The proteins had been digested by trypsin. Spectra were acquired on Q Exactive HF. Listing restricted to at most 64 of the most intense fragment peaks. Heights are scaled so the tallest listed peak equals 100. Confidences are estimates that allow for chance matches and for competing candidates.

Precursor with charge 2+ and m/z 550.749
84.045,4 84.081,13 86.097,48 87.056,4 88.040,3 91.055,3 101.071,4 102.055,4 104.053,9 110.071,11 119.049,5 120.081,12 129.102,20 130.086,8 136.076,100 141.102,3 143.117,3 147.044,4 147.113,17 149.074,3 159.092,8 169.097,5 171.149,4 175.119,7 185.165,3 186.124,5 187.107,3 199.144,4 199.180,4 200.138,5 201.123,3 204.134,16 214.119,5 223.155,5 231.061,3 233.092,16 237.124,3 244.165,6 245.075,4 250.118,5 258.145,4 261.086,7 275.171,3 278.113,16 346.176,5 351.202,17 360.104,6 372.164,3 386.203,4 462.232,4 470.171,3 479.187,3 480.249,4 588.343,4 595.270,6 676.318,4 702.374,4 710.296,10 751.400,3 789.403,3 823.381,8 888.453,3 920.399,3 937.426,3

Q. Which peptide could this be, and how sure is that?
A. YNIDDEFGK, probability 99%

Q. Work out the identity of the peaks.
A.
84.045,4 [immonium E-18] 84.081,13 [immonium K-17] 86.097,48 [immonium L/I] 87.056,4 [immonium N] 88.040,3 [immonium D] 91.055,3 [unassigned] 101.071,4 [unassigned] 102.055,4 [immonium E] 104.053,9 [unassigned] 110.071,11 [unassigned] 119.049,5 [unassigned] 120.081,12 [immonium F] 129.102,20 [y(1)-18] 130.086,8 [y(1)-17] 136.076,100 [immonium Y] 141.102,3 [unassigned] 143.117,3 [unassigned] 147.044,4 [unassigned] 147.113,17 [y(1)] 149.074,3 [unassigned] 159.092,8 [unassigned] 169.097,5 [unassigned] 171.149,4 [unassigned] 175.119,7 [unassigned] 185.165,3 [unassigned] 186.124,5 [y(2)-18] 187.107,3 [y(2)-17] 199.144,4 [unassigned] 199.180,4 [unassigned] 200.138,5 [unassigned] 201.123,3 [unassigned] 204.134,16 [y(2)] 214.119,5 [unassigned] 223.155,5 [unassigned] 231.061,3 [DD internal] 233.092,16 [unassigned] 237.124,3 [unassigned] 244.165,6 [unassigned] 245.075,4 [DE internal] 250.118,5 [a(2)] 258.145,4 [unassigned] 261.086,7 [b(2)-17] 275.171,3 [unassigned] 278.113,16 [b(2)] 346.176,5 [unassigned] 351.202,17 [y(3)] 360.104,6 [DDE internal] 372.164,3 [unassigned] 386.203,4 [unassigned] 462.232,4 [y(4)-18] 470.171,3 [unassigned] 479.187,3 [unassigned] 480.249,4 [y(4)] 588.343,4 [unassigned] 595.270,6 [y(5)] 676.318,4 [unassigned] 702.374,4 [unassigned] 710.296,10 [y(6)] 751.400,3 [unassigned] 789.403,3 [unassigned] 823.381,8 [y(7)] 888.453,3 [unassigned] 920.399,3 [y(8)-17] 937.426,3 [y(8)]

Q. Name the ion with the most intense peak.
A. The identity of the m/z 136.076 peak is immonium Y: the immonium ion of tyrosine.

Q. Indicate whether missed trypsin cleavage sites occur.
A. Count: 0.